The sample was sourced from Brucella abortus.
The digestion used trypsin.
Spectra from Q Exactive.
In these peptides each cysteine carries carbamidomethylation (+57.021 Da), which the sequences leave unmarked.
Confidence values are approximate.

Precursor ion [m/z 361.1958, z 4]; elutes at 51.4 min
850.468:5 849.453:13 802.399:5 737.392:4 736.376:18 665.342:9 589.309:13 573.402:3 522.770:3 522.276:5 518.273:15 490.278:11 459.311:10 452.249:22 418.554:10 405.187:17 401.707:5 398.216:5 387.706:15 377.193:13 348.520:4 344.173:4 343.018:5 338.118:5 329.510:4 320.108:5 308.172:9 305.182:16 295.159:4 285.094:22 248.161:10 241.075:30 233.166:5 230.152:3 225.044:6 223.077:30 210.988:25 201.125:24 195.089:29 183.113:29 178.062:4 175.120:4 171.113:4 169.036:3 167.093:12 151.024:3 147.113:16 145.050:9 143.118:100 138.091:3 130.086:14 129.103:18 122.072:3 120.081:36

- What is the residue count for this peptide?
  The peptide is 13 residues long.

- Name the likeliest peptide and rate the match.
  #1 GIEVGHIFHFGTK	99%

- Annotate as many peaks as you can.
  a(2) = 143.12 | imm F = 120.08 | internal-GH = 195.09 | y(4) = 452.25 | y(1)-H2O = 129.10 | y(6) = 736.38 | y(3) = 305.18 | y(1) = 147.11 | y(1)-NH3 = 130.09 | y(5) = 589.31 | y(7) = 849.45 | internal-GH-CO = 167.09 | y(2) = 248.16 | internal-GHI = 308.17 | y(9)++ = 522.28 | internal-HIF = 398.22 | b(2) = 171.11 | y(9)+++ = 348.52 | y(8)+++ = 329.51 | y(5)++ = 295.16 | y(2)-H2O = 230.15

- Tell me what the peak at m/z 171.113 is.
  The annotation at m/z 171.113 is b(2), which stands for the first 2 residues (GI), charge 1+.

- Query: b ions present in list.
  b2.